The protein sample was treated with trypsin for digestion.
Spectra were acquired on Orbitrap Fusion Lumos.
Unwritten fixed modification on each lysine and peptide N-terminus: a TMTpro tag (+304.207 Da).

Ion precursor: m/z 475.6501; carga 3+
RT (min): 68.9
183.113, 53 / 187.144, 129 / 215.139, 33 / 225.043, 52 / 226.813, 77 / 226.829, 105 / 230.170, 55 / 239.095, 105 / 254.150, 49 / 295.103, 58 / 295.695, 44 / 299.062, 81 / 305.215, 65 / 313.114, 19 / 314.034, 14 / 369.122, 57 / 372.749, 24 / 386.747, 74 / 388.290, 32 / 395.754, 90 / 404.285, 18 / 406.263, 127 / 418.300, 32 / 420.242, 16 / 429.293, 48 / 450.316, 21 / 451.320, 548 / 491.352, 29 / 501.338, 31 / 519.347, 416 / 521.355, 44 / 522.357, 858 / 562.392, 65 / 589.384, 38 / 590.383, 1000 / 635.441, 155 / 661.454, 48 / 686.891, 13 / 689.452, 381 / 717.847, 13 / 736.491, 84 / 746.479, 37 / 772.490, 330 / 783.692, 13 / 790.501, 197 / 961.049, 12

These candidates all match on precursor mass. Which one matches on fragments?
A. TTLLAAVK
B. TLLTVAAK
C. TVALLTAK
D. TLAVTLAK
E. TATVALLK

D. How many b and y ions match? 2 for A, 4 for B, 5 for C, 9 for D and 2 for E.

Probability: 0.99
Identified fragments:
451.320,y1
522.357,y2
635.441,y3
736.491,y4
406.263,b1
519.347,b2
590.383,b3
689.452,b4
790.501,b5
501.338,b2-H2O
772.490,b5-H2O
491.352,a2
562.392,a3
661.454,a4
187.144,internal-TL-CO
215.139,internal-TL
305.215,whole tag